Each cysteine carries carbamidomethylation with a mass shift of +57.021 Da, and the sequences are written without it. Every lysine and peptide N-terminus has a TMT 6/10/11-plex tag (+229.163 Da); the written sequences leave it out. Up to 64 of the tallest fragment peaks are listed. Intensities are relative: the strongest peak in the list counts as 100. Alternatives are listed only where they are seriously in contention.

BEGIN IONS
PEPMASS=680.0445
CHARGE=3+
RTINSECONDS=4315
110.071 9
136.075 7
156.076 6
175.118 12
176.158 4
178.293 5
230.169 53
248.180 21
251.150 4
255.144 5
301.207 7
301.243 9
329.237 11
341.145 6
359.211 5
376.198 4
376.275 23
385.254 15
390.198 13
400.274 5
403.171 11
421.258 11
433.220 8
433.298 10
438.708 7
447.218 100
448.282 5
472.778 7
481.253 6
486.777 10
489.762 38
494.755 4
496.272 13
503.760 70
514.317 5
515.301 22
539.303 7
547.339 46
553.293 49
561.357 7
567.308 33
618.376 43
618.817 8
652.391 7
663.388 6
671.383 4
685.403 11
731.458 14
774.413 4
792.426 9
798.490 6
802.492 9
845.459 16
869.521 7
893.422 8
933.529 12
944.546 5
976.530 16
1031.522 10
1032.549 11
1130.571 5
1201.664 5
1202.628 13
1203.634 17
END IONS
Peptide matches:
* EHGPENIVMAIAGNK [0.99]
Modifications: only the fixed ones
Chemical formula: C83[13C]8H150N22[15N]2O26S
Monoisotopic mass: 2037.1083 Da
Precursor error: +1.7 ppm
Explained intensity: 52%
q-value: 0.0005
Measured neutral mass: 2037.112 Da
Annotation: 447.22 is b6++, 503.76 is b7++, 230.17 is cleaved tag, 553.29 is b3, 547.34 is y3, 618.38 is y4, 376.28 is y1, 731.46 is y5, 390.20 is b5++, 496.27 is b2, 933.53 is y7, 110.07 is immonium H, 802.49 is y6, 618.82 is b9++, 893.42 is b6, 438.71 is b6-NH3++, 341.15 is int(PEN), 359.21 is b1, 494.76 is b7-H2O++

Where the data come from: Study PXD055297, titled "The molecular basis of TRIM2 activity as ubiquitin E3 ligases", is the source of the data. Species in the dataset: Homo sapiens and Mus musculus. The sample: method: TMT isobaric labelling, high pH reversed-phase fractionation, nanoLC-MS/MS DDA; fraction: fraction 3. The sample was digested using trypsin. Peptide fragmentation: HCD.